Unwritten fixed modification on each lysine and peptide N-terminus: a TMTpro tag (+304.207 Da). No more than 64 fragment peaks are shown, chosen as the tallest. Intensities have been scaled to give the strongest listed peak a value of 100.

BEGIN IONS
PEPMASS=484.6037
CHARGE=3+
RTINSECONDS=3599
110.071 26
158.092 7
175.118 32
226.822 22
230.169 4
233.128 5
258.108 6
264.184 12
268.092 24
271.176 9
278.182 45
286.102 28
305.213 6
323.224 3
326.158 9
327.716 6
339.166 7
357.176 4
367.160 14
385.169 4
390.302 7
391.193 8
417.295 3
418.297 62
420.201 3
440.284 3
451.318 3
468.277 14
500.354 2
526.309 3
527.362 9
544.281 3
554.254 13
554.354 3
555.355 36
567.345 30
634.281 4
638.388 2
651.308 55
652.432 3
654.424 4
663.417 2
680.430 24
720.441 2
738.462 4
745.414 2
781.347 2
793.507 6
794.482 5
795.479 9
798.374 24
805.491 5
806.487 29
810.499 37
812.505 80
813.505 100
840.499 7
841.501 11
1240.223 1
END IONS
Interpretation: LHVFPYSER - moderate, 70% or IHVFPYSER - very low, 30%
Ions assigned under the best match: {"imm H": 110.071, "y1-NH3": 158.092, "y1": 175.118, "b2^2+": 278.182, "cleaved tag": 305.213, "y5^2+": 326.158, "b3^2+": 327.716, "a1": 390.302, "y3": 391.193, "b1": 418.297, "a2": 527.362, "y4": 554.254, "b2": 555.355, "y5-NH3": 634.281, "y5": 651.308, "b3": 654.424, "y6-NH3": 781.347, "y6": 798.374}

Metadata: Species of origin: Bdellovibrio bacteriovorus HD100. Conditions of this sample: strain: HD100 and K-12 MG1655; material: cell pellet; genotype: wild type; medium: Ca/HEPES buffer. Digestion was done with trypsin. Acquired on Orbitrap Fusion Lumos.